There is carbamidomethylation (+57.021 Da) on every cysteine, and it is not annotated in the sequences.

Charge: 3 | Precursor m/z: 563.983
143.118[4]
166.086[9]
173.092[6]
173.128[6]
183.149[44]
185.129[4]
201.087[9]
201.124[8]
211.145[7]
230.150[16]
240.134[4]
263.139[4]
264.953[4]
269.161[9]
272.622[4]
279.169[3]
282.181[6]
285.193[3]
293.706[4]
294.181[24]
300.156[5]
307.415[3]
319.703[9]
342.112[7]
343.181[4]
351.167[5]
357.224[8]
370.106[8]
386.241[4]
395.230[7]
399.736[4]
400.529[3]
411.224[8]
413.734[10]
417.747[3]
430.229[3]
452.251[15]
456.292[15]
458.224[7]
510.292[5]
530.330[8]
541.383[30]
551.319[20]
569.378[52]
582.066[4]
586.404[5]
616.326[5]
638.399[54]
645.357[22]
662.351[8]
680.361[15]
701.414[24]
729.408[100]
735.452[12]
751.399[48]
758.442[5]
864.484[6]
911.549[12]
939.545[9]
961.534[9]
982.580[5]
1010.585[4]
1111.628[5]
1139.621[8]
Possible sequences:
* SLRVICPIAEVGTKF (99%)
Molecular formula: C76H128N20O21S | Theoretical neutral mass: 1688.9284 Da | Bond coverage: 13 of 14
Fragment ions:
y1	166.086
y2	294.181
y3	395.230
y4	452.251
y5	551.319
y6	680.361
y7	751.399
y8	864.484
y9	961.534
b2	201.124
b3	357.224
b4	456.292
b5	569.378
b5++	285.193
b6	729.408
b7++	413.734
b8	939.545
b9	1010.585
b10	1139.621
y6-H2O	662.351
a2	173.128
a5	541.383
a6	701.414
a8	911.549
a10	1111.628
int(AE-CO)	173.092
int(PI-CO)	183.149
int(IA)	185.129
int(AE)	201.087
int(PI)	211.145
int(TK)	230.150
int(PIA)	282.181
int(AEV)	300.156
int(VGTK)	386.241
int(PIAE)	411.224
int(PIAEV)	510.292

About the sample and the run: The sample was taken from Caenorhabditis elegans. Sample conditions: strain: syp-4::ha(ie29); gfp::cosa-1(meIs8); genotype: HA-tagged SYP-4, GFP-tagged COSA-1; material: meiotic nuclei from germline; time: young adult (48 hours after L1); medium: peptone-enriched nematode growth medium with E. coli OP50; treatment: bait: anti-HA antibody (SYP-4::HA); extract: anti-HA immunoprecipitation, in-gel digestion. The proteins had been digested by chymotrypsin.